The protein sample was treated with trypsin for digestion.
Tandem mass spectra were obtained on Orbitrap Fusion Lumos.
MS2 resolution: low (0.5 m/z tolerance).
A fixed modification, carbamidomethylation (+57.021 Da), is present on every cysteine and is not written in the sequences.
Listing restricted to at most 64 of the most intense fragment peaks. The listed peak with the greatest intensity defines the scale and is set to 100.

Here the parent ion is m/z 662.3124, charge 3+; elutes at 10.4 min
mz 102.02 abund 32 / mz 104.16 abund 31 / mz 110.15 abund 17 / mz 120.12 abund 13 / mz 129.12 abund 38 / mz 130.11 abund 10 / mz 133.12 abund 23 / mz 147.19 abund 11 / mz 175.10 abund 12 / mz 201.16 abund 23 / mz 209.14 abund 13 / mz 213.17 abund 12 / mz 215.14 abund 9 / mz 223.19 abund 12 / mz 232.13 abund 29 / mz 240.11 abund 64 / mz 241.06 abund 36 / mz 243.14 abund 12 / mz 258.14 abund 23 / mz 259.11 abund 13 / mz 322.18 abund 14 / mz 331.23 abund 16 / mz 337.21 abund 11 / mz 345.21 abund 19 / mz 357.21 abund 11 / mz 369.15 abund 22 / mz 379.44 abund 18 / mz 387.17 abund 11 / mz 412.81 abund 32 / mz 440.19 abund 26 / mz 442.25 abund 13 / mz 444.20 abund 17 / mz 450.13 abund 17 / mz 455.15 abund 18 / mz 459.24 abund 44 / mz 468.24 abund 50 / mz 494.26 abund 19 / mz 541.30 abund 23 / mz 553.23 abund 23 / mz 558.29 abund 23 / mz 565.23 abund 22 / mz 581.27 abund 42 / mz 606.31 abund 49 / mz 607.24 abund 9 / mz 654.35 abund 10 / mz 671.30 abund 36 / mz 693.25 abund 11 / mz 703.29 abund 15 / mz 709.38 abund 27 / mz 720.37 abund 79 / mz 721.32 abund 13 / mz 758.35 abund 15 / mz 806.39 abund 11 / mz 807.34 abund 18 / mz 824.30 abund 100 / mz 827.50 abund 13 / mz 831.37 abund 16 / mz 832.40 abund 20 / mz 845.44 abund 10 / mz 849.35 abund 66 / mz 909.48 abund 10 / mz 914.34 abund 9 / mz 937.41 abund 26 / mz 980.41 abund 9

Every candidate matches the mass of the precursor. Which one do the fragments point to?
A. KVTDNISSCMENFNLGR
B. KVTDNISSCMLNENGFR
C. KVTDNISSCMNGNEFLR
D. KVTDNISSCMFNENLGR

Option: A; peptide: KVTDNISSCMENFNLGR.

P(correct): 0.99
Peak labels:
104.16 M immonium
120.12 F immonium
175.10 y1
215.14 y2-17
232.13 y2
345.21 y3
442.25 y4-17
444.20 b4
459.24 y4
494.26 b9-18^2
558.29 b5
606.31 y5
607.24 y5 13C
654.35 b6-17
671.30 b6
703.29 y6-17
720.37 y6
721.32 y6 13C
758.35 b7
831.37 y7-18
832.40 y7-17
845.44 b8
849.35 y7
980.41 y8